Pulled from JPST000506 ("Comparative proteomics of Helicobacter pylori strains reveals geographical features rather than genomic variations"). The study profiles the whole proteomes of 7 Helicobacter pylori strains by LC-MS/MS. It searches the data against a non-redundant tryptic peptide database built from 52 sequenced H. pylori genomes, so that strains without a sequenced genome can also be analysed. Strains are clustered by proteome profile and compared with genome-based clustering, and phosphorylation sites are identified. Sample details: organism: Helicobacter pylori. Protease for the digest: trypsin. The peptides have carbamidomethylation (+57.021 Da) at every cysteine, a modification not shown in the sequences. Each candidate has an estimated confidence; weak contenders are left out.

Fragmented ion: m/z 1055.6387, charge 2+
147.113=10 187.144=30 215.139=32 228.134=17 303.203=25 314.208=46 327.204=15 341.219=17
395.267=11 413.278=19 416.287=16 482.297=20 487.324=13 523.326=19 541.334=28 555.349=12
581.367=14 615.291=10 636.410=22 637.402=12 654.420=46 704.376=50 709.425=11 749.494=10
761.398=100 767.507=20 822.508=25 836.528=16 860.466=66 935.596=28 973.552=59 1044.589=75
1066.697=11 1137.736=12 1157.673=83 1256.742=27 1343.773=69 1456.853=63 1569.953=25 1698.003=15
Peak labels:
y(1): 147.113
a(2): 187.144
b(2): 215.139
VQ internal: 228.134
y(3): 303.203
b(3): 314.208
VVQ internal: 327.204
VQI internal: 341.219
b(4)-H2O: 395.267
b(4): 413.278
y(4): 416.287
y(5): 487.324
b(5)-H2O: 523.326
b(5): 541.334
b(6)-H2O: 636.410
b(6): 654.420
y(7): 704.376
b(7)-H2O: 749.494
y(8): 761.398
b(7): 767.507
b(8)-H2O: 836.528
y(9): 860.466
b(9)-H2O: 935.596
y(10): 973.552
y(11): 1044.589
b(10): 1066.697
b(11): 1137.736
y(12): 1157.673
y(13): 1256.742
y(14): 1343.773
y(15): 1456.853
y(16): 1569.953
y(17): 1698.003
Top hit: TLVVQIISVLAIVGGCALGVK
Certainty: 99%
Mods: only the fixed ones | Molecular formula: C96H172N24O26S | Monoisotopic mass: 2109.2595 Da | Intensity explained: 91% | Backbone bonds with an ion: 17 of 20 | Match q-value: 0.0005 | Residues the ladder does not order: T1-L2, G15-C16, G19-V20